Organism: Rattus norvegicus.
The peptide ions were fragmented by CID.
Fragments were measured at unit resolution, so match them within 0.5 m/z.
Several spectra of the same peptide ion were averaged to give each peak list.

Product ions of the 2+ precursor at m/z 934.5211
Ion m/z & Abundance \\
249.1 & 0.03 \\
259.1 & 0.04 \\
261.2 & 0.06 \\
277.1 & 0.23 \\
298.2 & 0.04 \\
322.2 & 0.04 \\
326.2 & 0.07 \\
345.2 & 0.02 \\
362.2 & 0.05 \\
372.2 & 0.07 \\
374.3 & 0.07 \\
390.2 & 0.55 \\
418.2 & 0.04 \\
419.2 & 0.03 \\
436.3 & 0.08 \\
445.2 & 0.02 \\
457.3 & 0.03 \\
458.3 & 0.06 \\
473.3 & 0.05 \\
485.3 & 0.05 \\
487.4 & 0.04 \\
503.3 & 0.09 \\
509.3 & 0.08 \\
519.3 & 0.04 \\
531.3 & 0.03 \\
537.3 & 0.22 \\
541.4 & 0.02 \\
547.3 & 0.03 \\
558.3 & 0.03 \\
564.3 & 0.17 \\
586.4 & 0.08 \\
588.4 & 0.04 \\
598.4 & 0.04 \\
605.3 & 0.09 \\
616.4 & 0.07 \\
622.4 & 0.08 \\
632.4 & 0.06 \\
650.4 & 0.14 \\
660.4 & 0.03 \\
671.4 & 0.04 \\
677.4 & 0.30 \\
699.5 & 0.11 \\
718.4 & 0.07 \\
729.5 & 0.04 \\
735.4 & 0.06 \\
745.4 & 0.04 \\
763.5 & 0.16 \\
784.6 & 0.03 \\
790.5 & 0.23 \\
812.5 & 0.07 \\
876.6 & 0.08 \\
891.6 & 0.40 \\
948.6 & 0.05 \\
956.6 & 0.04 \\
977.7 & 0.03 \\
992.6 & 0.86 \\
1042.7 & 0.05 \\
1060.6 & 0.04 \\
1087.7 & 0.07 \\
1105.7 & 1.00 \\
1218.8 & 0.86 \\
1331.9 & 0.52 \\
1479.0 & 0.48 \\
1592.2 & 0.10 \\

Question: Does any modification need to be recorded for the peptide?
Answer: Yes, it carries oxidation on M1.

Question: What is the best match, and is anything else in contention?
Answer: M(+15.99)ELFLLLTTILQNFR
Assignment confidence: almost certain

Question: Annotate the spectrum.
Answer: 1105.7 [y9], 992.6 [y8], 1218.8 [y10], 390.2 [b3], 1331.9 [y11], 1479.0 [y12], 891.6 [y7], 677.4 [y5], 277.1 [b2], 790.5 [y6], 537.3 [b4], 564.3 [y4], 763.5 [b6], 650.4 [b5], 1592.2 [y13], 436.3 [y3], 622.4 [a5], 876.6 [b7], 509.3 [a4], 1087.7 [y9-H2O], 372.2 [b3-H2O], 735.4 [a6], 632.4 [b5-H2O], 362.2 [a3], 519.3 [b4-H2O], 259.1 [b2-H2O], 322.2 [y2], 1060.6 [b9-H2O], 418.2 [y3-H2O], 745.4 [b6-H2O], 547.3 [y4-NH3], 249.1 [a2], 660.4 [y5-NH3], 977.7 [b8]